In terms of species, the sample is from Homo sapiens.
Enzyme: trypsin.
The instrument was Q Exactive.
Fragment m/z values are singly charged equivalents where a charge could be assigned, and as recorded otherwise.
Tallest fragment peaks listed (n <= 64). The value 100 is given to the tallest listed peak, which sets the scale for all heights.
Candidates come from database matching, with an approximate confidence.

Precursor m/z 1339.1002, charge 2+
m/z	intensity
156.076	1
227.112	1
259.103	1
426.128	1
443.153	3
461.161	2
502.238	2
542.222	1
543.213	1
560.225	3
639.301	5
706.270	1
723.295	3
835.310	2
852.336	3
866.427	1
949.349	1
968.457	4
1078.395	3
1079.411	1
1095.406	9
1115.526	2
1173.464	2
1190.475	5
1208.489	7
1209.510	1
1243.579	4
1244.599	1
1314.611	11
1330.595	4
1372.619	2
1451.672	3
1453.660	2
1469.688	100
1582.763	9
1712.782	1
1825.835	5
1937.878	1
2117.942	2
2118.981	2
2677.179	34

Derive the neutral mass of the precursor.
The value is 2676.186 Da, the product of (m/z − 1.00728) and 2.

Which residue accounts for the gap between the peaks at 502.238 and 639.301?
The interval measures 137.063 and matches histidine (H), residue mass 137.059.

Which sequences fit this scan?
SGNSDVYENEIPGGQYTNLHFQAH (99%)

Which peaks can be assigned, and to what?
156.08: y1, 227.11: y2, 259.10: b3, 443.15: b5-H2O, 461.16: b5, 502.24: y4, 542.22: b6-H2O, 543.21: b6-NH3, 560.23: b6, 639.30: y5, 706.27: b7-NH3, 723.30: b7, 835.31: b8-NH3, 852.34: b8, 866.43: y7, 949.35: b9-NH3, 1078.40: b10-NH3, 1095.41: b10, 1190.48: b11-H2O, 1208.49: b11, 1330.60: precursor-NH3²⁺, 1372.62: y12, 1451.67: y13-H2O, 1469.69: y13, 1582.76: y14, 1825.84: y16, 1937.88: y17-NH3, 2117.94: y18, 2677.18: precursor